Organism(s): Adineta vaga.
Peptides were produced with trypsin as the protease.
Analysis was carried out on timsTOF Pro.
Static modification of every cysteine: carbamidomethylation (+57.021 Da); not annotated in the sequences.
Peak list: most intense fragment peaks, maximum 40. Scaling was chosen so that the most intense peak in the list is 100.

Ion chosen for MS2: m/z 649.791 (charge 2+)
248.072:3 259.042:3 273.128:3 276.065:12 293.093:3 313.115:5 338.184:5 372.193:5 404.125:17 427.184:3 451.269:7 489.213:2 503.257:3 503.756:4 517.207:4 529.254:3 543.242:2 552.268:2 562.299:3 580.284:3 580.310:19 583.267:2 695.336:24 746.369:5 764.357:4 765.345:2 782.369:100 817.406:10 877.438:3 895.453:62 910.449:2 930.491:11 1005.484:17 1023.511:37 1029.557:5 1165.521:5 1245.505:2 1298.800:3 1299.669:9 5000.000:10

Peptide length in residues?
The peptide is 10 residues long.

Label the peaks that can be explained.
782.369: y(6)
895.453: y(7)
1023.511: y(8)
695.336: y(5)
580.310: y(4)
404.125: b(3)
276.065: b(2)
451.269: y(3)
338.184: y(2)
517.207: b(4)
764.357: y(6)-H2O
877.438: y(7)-H2O
503.257: y(8)-H2O 2+
248.072: a(2)
562.299: y(4)-H2O
765.345: y(6)-NH3
583.267: y(9)-H2O 2+
489.213: a(4)

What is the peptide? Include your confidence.
  DCQLSDELYR: firm

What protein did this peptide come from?
Myosin heavy chain (OKA104_LOCUS5417, A0A818LT92, Adineta steineri), residues 781 to 790 (not unique: other genes encoding it, 6).

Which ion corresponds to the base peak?
m/z 782.369 corresponds to y(6), i.e. the last 6 residues (SDELYR), charge 1+.

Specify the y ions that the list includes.
y2, y3, y4, y5, y6, y7 and y8.